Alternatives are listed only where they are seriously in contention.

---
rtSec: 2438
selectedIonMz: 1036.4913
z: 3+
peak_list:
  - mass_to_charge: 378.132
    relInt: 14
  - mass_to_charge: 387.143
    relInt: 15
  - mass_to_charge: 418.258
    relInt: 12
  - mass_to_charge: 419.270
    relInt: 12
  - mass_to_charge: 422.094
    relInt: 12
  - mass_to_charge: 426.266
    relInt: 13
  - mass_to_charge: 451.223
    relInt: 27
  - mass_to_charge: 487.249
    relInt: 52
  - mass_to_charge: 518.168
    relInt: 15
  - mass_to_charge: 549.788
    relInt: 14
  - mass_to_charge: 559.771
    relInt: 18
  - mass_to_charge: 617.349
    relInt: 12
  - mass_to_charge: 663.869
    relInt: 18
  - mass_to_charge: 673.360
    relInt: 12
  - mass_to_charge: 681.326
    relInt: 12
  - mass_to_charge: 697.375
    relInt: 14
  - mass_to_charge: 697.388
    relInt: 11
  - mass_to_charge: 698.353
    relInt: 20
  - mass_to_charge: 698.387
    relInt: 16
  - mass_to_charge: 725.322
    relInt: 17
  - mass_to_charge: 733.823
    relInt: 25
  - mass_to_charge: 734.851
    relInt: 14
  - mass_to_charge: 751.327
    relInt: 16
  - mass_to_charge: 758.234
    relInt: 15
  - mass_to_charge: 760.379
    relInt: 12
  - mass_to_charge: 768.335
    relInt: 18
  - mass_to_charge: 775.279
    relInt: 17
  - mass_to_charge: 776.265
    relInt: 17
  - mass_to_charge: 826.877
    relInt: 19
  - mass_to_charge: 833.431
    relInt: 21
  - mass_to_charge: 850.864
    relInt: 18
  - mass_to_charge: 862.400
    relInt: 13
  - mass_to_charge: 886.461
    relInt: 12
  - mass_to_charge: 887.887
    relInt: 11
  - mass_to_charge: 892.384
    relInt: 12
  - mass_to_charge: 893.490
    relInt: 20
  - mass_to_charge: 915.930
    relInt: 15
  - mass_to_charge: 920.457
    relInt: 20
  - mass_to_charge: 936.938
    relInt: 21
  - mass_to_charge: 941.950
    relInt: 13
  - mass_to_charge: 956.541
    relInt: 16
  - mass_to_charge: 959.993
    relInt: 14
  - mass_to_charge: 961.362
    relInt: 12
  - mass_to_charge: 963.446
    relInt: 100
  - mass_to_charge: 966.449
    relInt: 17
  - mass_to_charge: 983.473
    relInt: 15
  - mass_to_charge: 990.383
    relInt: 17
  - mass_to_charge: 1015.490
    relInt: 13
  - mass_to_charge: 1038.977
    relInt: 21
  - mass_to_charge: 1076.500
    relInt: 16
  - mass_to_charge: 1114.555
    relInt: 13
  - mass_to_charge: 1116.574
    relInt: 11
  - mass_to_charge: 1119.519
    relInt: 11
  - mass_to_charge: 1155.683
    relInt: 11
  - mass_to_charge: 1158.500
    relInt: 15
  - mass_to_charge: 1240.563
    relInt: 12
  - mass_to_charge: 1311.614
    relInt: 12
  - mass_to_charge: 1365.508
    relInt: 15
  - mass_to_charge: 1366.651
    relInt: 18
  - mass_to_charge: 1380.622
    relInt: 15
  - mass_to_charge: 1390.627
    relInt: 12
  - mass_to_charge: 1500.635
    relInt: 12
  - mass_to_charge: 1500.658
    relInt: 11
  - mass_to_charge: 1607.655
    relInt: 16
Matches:
1. TVASQPISTQTLVEGESDEQSSTDQASAIK (confidence 90%)
Formula: C127H211N35O55
Share of listed intensity explained: 24%
Bonds covered: 9 of 29
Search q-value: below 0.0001
Observed mass: 3106.452 Da
Order taken from the database: T1-Q5, P6-I7, S8-T11, L12-E14, G15-E16, S17-S21, T23-D24, Q25-A26, S27-K30
Marked peaks:
418.258 y4
487.249 b5
559.771 y11-NH3(2+)
617.349 y6
697.388 b7
725.322 y14-NH3(2+)
733.823 y14(2+)
826.877 y16(2+)
833.431 y8
920.457 y9
1038.977 y20-H2O(2+)
1114.555 b11
1366.651 y26-NH3(2+)

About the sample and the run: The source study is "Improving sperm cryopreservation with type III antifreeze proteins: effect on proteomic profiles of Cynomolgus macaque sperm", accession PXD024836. Experimental condition: organism: Macaca fascicularis; material: sperm. Proteolytic enzyme: trypsin. MS instrument: timsTOF Pro.